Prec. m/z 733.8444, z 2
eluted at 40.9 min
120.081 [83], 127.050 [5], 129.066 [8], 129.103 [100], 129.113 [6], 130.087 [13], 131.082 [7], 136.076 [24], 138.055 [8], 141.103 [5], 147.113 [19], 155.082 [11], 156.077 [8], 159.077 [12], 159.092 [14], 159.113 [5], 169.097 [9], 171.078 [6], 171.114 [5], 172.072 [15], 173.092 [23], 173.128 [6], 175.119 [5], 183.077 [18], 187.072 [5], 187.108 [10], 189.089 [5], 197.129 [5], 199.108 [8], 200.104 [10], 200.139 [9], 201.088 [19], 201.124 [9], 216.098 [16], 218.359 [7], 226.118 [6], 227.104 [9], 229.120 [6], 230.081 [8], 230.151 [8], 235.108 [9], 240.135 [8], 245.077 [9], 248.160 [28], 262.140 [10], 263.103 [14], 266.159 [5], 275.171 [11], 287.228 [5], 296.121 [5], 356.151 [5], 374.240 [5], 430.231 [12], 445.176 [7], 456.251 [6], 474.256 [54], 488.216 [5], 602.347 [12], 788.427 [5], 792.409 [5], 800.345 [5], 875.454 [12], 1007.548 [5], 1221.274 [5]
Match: EAFDESWKPETK
Assignment confidence: 0.99
Modified residues: none | Formula: C66H95N15O23 | Precursor error: +1.2 ppm | Matched intensity: 59% | Measured neutral mass: 1465.674 Da | Order taken from the database: E1-A2, F3-E5, P9-E10
Peak assignments: 129.10 = y1-H2O, 120.08 = imm(F), 474.26 = y4, 248.16 = y2, 173.09 = a2, 201.09 = b2, 147.11 = y1, 183.08 = b2-H2O, 263.10 = FD internal, 159.09 = imm(W), 130.09 = y1-NH3, 875.45 = y7, 602.35 = y5, 235.11 = FD-CO internal, 245.08 = DE internal, 227.10 = PE internal, 199.11 = PE-CO internal, 230.15 = y2-H2O, 445.18 = b4-H2O, 456.25 = y4-H2O, 488.22 = b8-H2O++, 788.43 = y6

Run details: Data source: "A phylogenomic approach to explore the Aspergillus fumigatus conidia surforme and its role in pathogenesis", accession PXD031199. Sample details: material: conidial surface peptides (trypsin shaving); medium: potato dextrose agar. The protease here was trypsin. Instrument used: Q Exactive HF.